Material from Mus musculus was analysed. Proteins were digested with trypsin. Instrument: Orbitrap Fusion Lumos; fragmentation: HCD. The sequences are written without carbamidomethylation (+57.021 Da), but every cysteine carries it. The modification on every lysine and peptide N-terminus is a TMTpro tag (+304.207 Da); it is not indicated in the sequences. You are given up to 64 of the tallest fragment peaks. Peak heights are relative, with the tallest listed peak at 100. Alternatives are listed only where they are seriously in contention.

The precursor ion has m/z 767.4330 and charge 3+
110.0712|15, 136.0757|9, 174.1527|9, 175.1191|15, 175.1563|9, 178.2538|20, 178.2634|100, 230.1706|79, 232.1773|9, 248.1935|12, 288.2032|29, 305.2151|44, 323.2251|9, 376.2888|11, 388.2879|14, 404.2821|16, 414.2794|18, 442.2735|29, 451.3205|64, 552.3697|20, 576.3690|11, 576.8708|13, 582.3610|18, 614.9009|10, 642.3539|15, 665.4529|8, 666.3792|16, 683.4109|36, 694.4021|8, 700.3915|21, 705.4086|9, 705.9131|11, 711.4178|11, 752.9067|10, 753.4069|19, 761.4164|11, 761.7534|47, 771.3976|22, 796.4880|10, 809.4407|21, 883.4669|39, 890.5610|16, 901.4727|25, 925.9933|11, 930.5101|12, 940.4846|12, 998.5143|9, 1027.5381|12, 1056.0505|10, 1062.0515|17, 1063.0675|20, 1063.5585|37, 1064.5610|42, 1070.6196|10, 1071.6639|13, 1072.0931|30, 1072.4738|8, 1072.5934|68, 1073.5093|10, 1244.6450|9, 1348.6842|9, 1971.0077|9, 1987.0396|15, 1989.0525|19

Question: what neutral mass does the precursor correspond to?
It is 2299.277 Da, since (m/z − 1.00728) × 3 gives that value.

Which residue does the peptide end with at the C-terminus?
Residue: lysine (K).

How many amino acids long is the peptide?
The peptide has 11 residues.

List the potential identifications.
HAEEWDKITMK [99%]

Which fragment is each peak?
451.32,y1
582.36,y2
683.41,y3
796.49,y4
614.90,y5^2
442.27,b1
642.35,b3
771.40,b4
752.91,b7^2
809.44,b8^2
666.38,y3-NH3
414.28,a1
761.75,parent-NH3^3
110.07,imm. H
305.22,whole tag

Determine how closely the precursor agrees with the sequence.
Calc. m/z 767.4345, error -1.9 ppm.

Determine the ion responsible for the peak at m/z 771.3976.
The signal at m/z 771.3976 is annotated b4: the first 4 residues (HAEE), charge 1+.

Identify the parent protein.
Amine oxidase [flavin-containing] A (Maoa, Q64133), residues 148 to 158.

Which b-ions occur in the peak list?
b1, b3, b4, b7 and b8.